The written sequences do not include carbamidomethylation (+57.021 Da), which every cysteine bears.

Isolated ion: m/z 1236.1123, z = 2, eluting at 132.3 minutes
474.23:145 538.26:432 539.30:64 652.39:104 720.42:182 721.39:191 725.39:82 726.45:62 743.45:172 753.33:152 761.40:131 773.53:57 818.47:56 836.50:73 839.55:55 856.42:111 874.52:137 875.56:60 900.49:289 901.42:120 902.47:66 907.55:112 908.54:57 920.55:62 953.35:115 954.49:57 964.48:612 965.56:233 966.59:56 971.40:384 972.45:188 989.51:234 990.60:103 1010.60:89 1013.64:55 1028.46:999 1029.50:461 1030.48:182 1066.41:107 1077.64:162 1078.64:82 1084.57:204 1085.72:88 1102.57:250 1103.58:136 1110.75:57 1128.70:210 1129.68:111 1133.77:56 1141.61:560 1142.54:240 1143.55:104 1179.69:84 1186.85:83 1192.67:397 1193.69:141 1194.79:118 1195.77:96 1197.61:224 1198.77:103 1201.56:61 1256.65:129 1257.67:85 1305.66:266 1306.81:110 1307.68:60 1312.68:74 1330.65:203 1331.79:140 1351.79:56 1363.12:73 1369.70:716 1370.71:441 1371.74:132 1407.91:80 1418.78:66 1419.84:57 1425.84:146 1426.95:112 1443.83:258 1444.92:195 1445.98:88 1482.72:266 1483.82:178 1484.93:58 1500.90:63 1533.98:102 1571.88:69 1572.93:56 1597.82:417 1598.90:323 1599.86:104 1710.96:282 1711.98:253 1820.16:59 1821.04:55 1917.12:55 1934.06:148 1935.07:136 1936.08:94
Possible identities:
1. SGLSSDTLLDILDLGAM[Oxidation]TNPM[Oxidation]FK (prob. 99%)
Formula: C106H175N25O38S2
Theoretical neutral mass: 2470.1971 Da
Backbone bonds with an ion: 13 of 22
Identified fragments:
mz,ion
538.26,y(4)
652.39,y(5)
753.33,y(6)
900.49,y(7)
971.40,y(8)
1028.46,y(9)
1141.61,y(10)
1256.65,y(11)
1369.70,y(12)
1482.72,y(13)
1597.82,y(14)
1710.96,y(15)
1192.67,y(22)++
761.40,b(8)
874.52,b(9)
989.51,b(10)
1102.57,b(11)
1330.65,b(13)
1443.83,b(14)
1500.90,b(15)
1571.88,b(16)
1934.06,b(19)
1351.79,y(12)-H2O
743.45,b(8)-H2O
856.42,b(9)-H2O
1084.57,b(11)-H2O
1197.61,b(12)-H2O
1312.68,b(13)-H2O
1425.84,b(14)-H2O
539.30,y(4) isotope
875.56,b(9) isotope
901.42,y(7) isotope
972.45,y(8) isotope
990.60,b(10) isotope
1029.50,y(9) isotope
1085.72,b(11)-H2O isotope
1103.58,b(11) isotope
1142.54,y(10) isotope
1198.77,b(12)-H2O isotope
1257.67,y(11) isotope
1331.79,b(13) isotope
1370.71,y(12) isotope
1426.95,b(14)-H2O isotope
1444.92,b(14) isotope
1483.82,y(13) isotope
1572.93,b(16) isotope
1598.90,y(14) isotope
1711.98,y(15) isotope
1935.07,b(19) isotope

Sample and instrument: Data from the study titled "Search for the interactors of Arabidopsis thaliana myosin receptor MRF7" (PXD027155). This sample is of Arabidopsis thaliana origin. Sample details: strain: Col-0; material: whole seedlings; genotype: overexpression of GFP-MRF7; treatment: GFP-Trap pull-down; time: 2 weeks; medium: half-strength MS agar; extract: GFP-Trap co-immunoprecipitate, in-gel trypsin digest. enzyme=trypsin. Setup: LTQ Orbitrap Velos, CID. Fragment tolerance: 0.5 m/z.